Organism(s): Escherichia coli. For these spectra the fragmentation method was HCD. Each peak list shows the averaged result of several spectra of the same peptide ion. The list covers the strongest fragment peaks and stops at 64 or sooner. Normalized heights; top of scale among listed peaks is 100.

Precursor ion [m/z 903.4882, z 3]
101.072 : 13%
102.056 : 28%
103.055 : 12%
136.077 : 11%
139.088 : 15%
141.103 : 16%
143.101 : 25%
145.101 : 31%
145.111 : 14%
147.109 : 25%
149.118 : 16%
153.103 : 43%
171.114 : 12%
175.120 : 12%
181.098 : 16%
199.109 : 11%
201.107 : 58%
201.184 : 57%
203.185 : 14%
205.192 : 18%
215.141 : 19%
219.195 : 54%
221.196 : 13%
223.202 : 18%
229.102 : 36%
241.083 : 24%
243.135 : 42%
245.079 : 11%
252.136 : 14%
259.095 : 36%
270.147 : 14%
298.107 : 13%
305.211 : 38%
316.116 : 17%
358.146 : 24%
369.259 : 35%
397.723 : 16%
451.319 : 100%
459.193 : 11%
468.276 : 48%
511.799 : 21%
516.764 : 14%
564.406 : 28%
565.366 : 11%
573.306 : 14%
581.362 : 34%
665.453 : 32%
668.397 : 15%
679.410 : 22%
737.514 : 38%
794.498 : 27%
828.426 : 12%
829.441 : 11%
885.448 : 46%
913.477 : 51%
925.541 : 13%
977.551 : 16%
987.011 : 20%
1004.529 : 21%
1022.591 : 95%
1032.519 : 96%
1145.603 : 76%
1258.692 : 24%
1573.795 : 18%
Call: (+304.21)-YLSC(+57.02)GFILEEGLPMETLK(+304.21)
Posterior probability: 99%
Other possibilities: none found
PTMs: an iTRAQ 8-plex tag on the N-terminus, carbamidomethylation on C4 and an iTRAQ 8-plex tag on K18; Calculated monoisotopic mass: 2707.4426 Da
What each peak is:
- 102.056: imm. E
- 136.077: imm. Y
- 298.107: EEG-H2O internal
- 305.211: tag ion
- 316.116: EEG internal
- 358.146: PME internal
- 451.319: y1+
- 459.193: PMET internal
- 468.276: b1+
- 511.799: y6++
- 564.406: y2+
- 581.362: b2+
- 665.453: y3+
- 668.397: b3+
- 794.498: y4+
- 828.426: b4+
- 829.441: b4+ 13C
- 885.448: b5+
- 925.541: y5+
- 1004.529: a6+
- 1022.591: y6+
- 1032.519: b6+
- 1145.603: b7+
- 1258.692: b8+
- 1573.795: b11+